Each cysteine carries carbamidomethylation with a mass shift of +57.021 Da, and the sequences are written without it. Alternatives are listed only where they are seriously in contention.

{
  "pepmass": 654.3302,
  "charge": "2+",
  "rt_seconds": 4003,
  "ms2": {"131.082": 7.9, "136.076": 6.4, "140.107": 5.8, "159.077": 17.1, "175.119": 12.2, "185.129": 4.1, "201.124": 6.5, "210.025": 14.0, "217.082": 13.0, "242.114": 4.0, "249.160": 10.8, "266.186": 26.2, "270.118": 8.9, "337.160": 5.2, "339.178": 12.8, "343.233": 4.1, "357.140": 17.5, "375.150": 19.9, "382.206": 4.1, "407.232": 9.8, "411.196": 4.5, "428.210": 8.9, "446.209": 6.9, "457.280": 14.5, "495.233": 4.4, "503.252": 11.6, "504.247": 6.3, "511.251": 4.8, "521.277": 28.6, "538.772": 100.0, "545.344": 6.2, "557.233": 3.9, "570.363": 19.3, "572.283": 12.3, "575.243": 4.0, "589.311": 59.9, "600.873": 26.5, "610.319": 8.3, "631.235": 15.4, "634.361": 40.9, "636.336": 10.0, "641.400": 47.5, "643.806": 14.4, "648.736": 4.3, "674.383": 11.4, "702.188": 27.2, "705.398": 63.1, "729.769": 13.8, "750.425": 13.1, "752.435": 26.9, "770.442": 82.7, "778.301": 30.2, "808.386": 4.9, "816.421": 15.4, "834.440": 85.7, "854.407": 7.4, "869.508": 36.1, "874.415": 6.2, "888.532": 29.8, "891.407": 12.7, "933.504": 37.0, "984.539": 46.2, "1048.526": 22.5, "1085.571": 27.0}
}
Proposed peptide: SATDVEALNM[Oxidation]LK
Assignment confidence: firm
Modifications: oxidation on M10
Precursor error: +1.5 ppm
Bond coverage: 8 of 11
Precursor neutral mass: 1306.646 Da
Residues the ladder does not order: S1-A2, M10-K12
Ion assignments: a2 (131.08), b2 (159.08), b3-H2O (242.11), y3-CH4SO (343.23), b4-H2O (357.14), b4 (375.15), y3 (407.23), internal-ALNM[Oxidation] (446.21), y4-CH4SO (457.28), y4-NH3 (504.25), y4 (521.28), y5-CH4SO (570.36), y5 (634.36), y6-CH4SO (641.40), y6 (705.40), y7-CH4SO (770.44), y7-H2O (816.42), y7 (834.44), y8-CH4SO (869.51), y8 (933.50), y9-CH4SO (984.54), y9 (1048.53)

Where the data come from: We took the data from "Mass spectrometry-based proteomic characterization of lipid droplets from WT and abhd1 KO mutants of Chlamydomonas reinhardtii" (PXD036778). The sample under study is from Chlamydomonas reinhardtii. The sample: material: isolated lipid droplets; treatment: nitrogen starvation; genotype: abhd1-1 knockout. Digested with trypsin. The instrument used was Q Exactive HF.